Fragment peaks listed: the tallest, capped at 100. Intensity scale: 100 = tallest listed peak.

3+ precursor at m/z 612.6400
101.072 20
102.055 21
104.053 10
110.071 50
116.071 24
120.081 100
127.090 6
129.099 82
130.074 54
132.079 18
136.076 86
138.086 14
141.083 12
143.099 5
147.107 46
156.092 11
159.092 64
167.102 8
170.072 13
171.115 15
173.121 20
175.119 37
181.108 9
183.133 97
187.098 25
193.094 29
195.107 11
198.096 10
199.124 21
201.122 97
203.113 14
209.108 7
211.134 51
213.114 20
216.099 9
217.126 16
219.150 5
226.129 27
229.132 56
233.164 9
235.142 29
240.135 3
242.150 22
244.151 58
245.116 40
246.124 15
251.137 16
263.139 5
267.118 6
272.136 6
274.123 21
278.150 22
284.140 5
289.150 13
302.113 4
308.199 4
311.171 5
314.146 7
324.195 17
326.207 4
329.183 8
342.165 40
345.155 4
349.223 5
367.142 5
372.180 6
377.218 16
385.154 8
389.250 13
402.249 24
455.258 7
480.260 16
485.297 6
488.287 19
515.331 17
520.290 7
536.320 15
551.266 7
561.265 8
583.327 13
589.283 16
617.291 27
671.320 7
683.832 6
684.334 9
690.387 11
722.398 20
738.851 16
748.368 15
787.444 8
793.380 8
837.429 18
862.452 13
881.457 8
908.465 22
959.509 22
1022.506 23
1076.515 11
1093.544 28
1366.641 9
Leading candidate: EVLQSWANADWFNKK
Confidence: firm
Modifications: none; Monoisotopic mass: 1834.9002 Da; Precursor mass error: -1.1 ppm; Bonds covered: 8 of 14; Measured neutral mass: 1834.898 Da
Fragment matches:
m/z 101.07: imm(Q)
m/z 102.06: a1
m/z 120.08: imm(F)
m/z 159.09: imm(W)
m/z 201.12: a2
m/z 311.17: int. LQS-18
m/z 324.20: b3-18
m/z 329.18: int. LQS
m/z 345.16: int. SWA
m/z 389.25: y3
m/z 536.32: y4
m/z 683.83: y11^2
m/z 684.33: y11^2 isotope
m/z 722.40: y5
m/z 738.85: y12-18^2
m/z 837.43: y6
m/z 908.47: y7
m/z 1022.51: y8
m/z 1076.52: y9-17
m/z 1093.54: y9

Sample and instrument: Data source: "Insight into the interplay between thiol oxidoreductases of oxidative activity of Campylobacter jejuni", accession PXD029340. Species sampled: Campylobacter jejuni subsp. jejuni 81116. Sample conditions: strain: 81116; genome: CP000814; material: cells; extract: periplasmic proteins (osmotic shock, TCA precipitation); medium: BHI with 5% fetal bovine serum; time: 16-18 h; setting: microaerobic, 37 °C. The proteins were cleaved with trypsin. MS/MS acquired on Q Exactive.